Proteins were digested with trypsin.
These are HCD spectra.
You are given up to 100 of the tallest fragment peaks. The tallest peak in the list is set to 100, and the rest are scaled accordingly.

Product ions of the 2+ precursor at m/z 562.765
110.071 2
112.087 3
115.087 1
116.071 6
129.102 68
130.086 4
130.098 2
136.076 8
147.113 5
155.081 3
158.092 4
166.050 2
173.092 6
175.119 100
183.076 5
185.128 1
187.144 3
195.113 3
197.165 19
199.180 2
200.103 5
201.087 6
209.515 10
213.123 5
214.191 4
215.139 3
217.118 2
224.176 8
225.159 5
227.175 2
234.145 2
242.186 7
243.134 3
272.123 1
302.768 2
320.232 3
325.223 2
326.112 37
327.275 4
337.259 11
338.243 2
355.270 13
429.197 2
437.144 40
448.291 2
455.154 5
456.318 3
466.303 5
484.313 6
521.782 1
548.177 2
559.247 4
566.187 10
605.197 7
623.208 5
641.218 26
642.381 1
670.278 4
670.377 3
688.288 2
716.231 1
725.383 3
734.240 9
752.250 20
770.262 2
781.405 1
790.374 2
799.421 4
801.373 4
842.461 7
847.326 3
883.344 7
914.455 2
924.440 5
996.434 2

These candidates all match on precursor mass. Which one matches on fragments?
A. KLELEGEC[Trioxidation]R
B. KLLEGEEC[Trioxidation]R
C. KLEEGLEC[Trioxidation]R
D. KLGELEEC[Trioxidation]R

Answer: B, KLLEGEEC[Trioxidation]R. The b and y ion matches total 10 for A, 12 for B, 8 for C and 8 for D.

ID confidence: 90%
Matched peaks: 112.087 -> immonium R-NH3; 158.092 -> y1-NH3; 175.119 -> y1; 199.180 -> internal-LL-CO; 214.191 -> a2; 215.139 -> internal-LE-CO; 224.176 -> b2-H2O; 225.159 -> b2-NH3; 227.175 -> internal-LL; 234.145 -> b4-NH3(2+); 242.186 -> b2; 243.134 -> internal-LE; 326.112 -> y2; 327.275 -> a3; 337.259 -> b3-H2O; 338.243 -> b3-NH3; 355.270 -> b3; 429.197 -> internal-LEGE; 437.144 -> y3-H2O; 455.154 -> y3; 456.318 -> a4; 466.303 -> b4-H2O; 484.313 -> b4; 566.187 -> y4-H2O; 623.208 -> y5-H2O; 641.218 -> y5; 642.381 -> a6; 670.377 -> b6; 752.250 -> y6-H2O; 770.262 -> y6; 781.405 -> b7-H2O; 799.421 -> b7; 883.344 -> y7; 996.434 -> y8